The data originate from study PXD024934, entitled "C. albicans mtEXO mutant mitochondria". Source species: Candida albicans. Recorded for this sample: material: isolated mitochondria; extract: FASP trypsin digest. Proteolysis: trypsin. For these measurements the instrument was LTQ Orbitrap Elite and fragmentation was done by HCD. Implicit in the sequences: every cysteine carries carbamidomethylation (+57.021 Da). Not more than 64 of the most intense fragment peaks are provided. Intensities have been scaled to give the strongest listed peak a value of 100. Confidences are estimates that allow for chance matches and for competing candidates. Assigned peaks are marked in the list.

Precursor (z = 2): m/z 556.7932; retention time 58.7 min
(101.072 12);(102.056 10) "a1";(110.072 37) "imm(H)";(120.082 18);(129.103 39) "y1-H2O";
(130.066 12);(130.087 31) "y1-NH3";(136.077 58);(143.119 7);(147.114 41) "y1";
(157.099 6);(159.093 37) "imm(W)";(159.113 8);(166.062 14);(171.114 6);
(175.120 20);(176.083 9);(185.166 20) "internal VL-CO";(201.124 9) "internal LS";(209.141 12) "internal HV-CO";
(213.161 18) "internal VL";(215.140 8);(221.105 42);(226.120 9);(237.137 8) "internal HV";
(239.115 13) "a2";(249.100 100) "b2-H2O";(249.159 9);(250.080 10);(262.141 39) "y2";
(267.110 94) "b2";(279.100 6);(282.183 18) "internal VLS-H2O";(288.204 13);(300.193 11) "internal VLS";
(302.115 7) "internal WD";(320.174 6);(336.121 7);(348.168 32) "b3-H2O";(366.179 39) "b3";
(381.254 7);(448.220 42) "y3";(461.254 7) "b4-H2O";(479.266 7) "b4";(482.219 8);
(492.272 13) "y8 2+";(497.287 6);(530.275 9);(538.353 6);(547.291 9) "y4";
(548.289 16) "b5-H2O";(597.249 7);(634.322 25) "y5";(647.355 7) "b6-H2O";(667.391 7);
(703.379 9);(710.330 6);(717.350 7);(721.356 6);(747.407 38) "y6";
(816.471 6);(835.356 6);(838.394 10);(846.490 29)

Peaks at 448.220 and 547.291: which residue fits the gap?
gap=99.071; residue=valine (V); residue mass=99.068

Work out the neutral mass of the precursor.
The value is 1111.572 Da, the product of (m/z − 1.00728) and 2.

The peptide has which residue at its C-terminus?
It is lysine (K).

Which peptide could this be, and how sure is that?
EHVLSVWDK (confident, 99%)

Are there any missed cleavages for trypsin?
Zero missed sites.